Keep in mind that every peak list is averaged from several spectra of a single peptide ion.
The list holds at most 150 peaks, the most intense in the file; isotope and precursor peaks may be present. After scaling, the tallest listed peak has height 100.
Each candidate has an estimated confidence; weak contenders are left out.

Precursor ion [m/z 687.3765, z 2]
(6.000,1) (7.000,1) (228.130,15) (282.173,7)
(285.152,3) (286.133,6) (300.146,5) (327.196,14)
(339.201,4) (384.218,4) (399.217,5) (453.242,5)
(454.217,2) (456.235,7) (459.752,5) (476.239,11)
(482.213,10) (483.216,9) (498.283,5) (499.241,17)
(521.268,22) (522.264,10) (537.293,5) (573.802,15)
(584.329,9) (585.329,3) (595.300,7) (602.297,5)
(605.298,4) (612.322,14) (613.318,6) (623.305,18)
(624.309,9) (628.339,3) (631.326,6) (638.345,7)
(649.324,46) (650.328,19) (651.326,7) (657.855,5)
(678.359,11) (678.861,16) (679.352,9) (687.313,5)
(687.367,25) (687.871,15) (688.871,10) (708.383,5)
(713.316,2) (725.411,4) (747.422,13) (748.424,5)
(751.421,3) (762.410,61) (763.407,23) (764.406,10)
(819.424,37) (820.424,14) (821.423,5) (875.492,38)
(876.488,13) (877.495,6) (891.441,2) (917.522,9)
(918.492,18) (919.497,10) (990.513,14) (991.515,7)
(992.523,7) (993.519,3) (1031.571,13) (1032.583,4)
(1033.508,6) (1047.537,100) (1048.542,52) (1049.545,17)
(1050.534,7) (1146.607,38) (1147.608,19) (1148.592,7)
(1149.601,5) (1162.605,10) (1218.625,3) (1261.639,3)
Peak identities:
- b2+, 228.130
- internal GDI, 286.133
- b3+, 327.196
- b4+, 384.218
- internal GDII, 399.217
- b5-NH3+, 482.213
- b5+, 499.241
- y4+, 521.268
- y4+ iso1, 522.264
- y10++, 573.802
- a6+, 584.329
- a6+ iso1, 585.329
- b6-NH3+, 595.300
- b6+, 612.322
- b6+ iso1, 613.318
- y5-H2O+, 631.326
- y5+, 649.324
- y5+ iso1, 650.328
- y5+ iso2, 651.326
- prec-H2O++, 678.359
- prec-NH3++, 678.861
- prec-NH3++ iso1, 679.352
- prec++, 687.367
- prec++ iso1, 687.871
- b7-NH3+, 708.383
- b7+, 725.411
- y6+, 762.410
- y6+ iso1, 763.407
- y6+ iso2, 764.406
- y7+, 875.492
- y7+ iso1, 876.488
- y7+ iso2, 877.495
- y8+, 990.513
- y8+ iso1, 991.515
- y8+ iso2, 992.523
- y8+ iso3, 993.519
- y9+, 1047.537
- y9+ iso1, 1048.542
- y9+ iso2, 1049.545
- y9+ iso3, 1050.534
- y10+, 1146.607
- y10+ iso1, 1147.608
Putative peptide: LNVGDIIQC[Carbamidomethyl]TIK
Estimated probability: 99%
PTMs: carbamidomethylation on C9
Molecular formula: C59H104N16O19S
Monoisotopic mass: 1372.7384 Da
Matched intensity: 71%
Backbone bonds with an ion: 7 of 11

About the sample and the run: Sample organism: Zea mays. MS2 fragmentation method: CID.